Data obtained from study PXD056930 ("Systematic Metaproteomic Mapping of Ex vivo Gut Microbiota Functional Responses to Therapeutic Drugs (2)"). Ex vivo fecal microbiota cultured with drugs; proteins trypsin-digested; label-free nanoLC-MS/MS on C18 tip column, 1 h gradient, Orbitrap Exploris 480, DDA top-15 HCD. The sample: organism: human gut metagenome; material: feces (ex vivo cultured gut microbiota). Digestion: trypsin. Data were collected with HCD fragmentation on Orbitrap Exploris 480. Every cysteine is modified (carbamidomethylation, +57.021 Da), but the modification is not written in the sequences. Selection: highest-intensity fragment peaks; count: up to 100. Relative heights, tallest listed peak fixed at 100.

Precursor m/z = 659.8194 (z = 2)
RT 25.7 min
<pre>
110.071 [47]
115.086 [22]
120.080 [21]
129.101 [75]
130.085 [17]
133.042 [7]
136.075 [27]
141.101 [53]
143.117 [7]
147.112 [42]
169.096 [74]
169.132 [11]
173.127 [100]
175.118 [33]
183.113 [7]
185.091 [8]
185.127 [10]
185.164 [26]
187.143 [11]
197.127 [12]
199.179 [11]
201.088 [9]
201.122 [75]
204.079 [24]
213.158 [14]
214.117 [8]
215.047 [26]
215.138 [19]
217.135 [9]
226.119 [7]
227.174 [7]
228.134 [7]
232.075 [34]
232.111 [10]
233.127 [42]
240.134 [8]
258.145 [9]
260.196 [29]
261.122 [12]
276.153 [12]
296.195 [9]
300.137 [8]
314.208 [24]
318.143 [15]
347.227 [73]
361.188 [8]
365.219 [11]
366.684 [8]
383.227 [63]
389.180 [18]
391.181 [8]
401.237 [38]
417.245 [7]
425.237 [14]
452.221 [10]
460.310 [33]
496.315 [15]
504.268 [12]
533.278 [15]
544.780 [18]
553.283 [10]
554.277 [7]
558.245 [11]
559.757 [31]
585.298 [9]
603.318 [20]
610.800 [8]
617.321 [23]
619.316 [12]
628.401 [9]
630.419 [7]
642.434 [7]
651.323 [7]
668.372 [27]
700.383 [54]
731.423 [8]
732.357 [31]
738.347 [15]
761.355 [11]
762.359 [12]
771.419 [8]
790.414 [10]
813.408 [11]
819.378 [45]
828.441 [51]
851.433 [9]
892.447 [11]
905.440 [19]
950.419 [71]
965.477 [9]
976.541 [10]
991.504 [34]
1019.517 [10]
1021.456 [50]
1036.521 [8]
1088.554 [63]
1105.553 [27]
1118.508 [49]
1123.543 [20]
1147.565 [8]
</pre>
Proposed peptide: TVPAMSDAELER (confidence 99%)
Formula: C54H91N15O21S | Monoisotopic mass: 1317.6235 Da | Precursor error: +0.6 ppm | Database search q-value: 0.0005
Assigned peaks: 173.127 -> a2, 201.122 -> b2, 950.419 -> y8, 1021.456 -> y9, 1118.508 -> y10, 819.378 -> y7, 175.118 -> y1, 559.757 -> y10^2, 617.321 -> y5, 300.137 -> PAM internal, 417.245 -> y3, 183.113 -> b2-H2O